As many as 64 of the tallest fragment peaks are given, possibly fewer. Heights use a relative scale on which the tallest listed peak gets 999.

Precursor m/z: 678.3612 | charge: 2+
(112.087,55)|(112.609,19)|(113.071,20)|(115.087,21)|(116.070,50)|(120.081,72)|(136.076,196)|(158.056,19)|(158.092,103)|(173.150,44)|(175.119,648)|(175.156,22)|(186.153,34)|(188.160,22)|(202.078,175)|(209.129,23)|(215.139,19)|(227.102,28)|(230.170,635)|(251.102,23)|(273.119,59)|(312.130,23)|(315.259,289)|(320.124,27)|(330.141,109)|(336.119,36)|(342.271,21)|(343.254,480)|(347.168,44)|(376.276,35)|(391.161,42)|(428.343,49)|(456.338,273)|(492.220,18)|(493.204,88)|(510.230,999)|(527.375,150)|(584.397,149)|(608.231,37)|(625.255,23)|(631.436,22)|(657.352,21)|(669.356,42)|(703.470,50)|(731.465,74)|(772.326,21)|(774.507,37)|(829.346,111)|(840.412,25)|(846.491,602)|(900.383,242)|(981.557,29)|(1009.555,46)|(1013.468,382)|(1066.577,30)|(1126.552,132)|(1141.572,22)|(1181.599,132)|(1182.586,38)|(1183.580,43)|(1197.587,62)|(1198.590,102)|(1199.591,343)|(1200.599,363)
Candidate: (+229.16)-IIAGFDYGDR (confident, 99%)
Modifications: a TMT 6/10/11-plex tag on the N-terminus; Chemical formula: C59[13C]4H95N14[15N]O18; Monoisotopic mass: 1354.7084 Da; Mass error: -0.4 ppm; Backbone bonds with an ion: 9 of 9; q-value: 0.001; Protein: TonB-dependent siderophore receptor (EU348_19685, A0A411DSC4); Protein positions: 360-369
Assignments:
(112.087,55) <immonium R-NH3>|(112.609,19) <?>|(113.071,20) <?>|(115.087,21) <?>|(116.070,50) <?>|(120.081,72) <immonium F>|(136.076,196) <immonium Y>|(158.056,19) <?>|(158.092,103) <y1-NH3>|(173.150,44) <?>|(175.119,648) <y1>|(175.156,22) <?>|(186.153,34) <?>|(188.160,22) <?>|(202.078,175) <?>|(209.129,23) <?>|(215.139,19) <?>|(227.102,28) <?>|(230.170,635) <tag ion>|(251.102,23) <?>|(273.119,59) <y2-NH3>|(312.130,23) <?>|(315.259,289) <a1>|(320.124,27) <GFD internal>|(330.141,109) <y3-NH3>|(336.119,36) <DYG internal>|(342.271,21) <?>|(343.254,480) <b1>|(347.168,44) <y3>|(376.276,35) <?>|(391.161,42) <AGFD internal>|(428.343,49) <a2>|(456.338,273) <b2>|(492.220,18) <y4-H2O>|(493.204,88) <y4-NH3>|(510.230,999) <y4>|(527.375,150) <b3>|(584.397,149) <b4>|(608.231,37) <y5-NH3>|(625.255,23) <y5>|(631.436,22) <?>|(657.352,21) <?>|(669.356,42) <p-H2O^2+>|(703.470,50) <a5>|(731.465,74) <b5>|(772.326,21) <y6>|(774.507,37) <?>|(829.346,111) <y7>|(840.412,25) <?>|(846.491,602) <b6>|(900.383,242) <y8>|(981.557,29) <a7>|(1009.555,46) <b7>|(1013.468,382) <y9>|(1066.577,30) <b8>|(1126.552,132) <?>|(1141.572,22) <?>|(1181.599,132) <b9>|(1182.586,38) <?>|(1183.580,43) <?>|(1197.587,62) <?>|(1198.590,102) <?>|(1199.591,343) <?>|(1200.599,363) <?>

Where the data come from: The sample was sourced from Chryseobacterium sp. P567. Experimental condition: strain: WX1; material: cells; time: 24 h; medium: doxycycline degradation medium. Enzyme: trypsin. Mass spectrometer Orbitrap Exploris 480, fragmentation HCD.